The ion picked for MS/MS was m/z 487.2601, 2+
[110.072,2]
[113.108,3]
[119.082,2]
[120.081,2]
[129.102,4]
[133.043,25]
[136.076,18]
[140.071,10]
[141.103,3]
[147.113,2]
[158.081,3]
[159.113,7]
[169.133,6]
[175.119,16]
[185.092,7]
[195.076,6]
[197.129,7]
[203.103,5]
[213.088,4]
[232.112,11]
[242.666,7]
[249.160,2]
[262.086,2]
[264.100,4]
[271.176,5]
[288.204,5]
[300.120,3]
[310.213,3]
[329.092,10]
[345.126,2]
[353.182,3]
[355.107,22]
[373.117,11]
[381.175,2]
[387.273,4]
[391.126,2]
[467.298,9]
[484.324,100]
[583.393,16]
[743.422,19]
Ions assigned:
175.12 y1 +R
288.20 y2 +L
387.27 y3 +V
484.32 y4 +P
242.67 y4^2
583.39 y5 +V
743.42 y6 +C[Carbamidomethyl]
391.13 b3 +ETC[Carbamidomethyl]
271.18 y2-NH3
467.30 y4-NH3
213.09 b2-H2O
373.12 b3-H2O
203.10 a2
169.13 internal-VP-CO
197.13 internal-VP
262.09 internal-TC[Carbamidomethyl]
310.21 internal-PVL
133.04 imm(C(cam))
Proposed sequence: ETC[Carbamidomethyl]VPVLR
Certainty: secure
Alternatives: -
Mass error: -0.6 ppm; Backbone bonds with an ion: 6 of 7; Peptide ends: one end was not made by the enzyme

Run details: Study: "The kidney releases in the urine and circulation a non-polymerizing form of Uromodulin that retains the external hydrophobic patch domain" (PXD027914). This one is from Homo sapiens. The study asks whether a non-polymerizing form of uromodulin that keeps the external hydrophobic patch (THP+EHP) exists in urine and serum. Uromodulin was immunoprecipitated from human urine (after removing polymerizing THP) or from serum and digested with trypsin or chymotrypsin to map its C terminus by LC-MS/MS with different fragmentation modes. Recorded for this sample: material: urine; method: Orbitrap Exploris 480, FAIMS 3 compensation voltages, 180 min gradient. Protease: trypsin. Note that fragmentation was by HCD.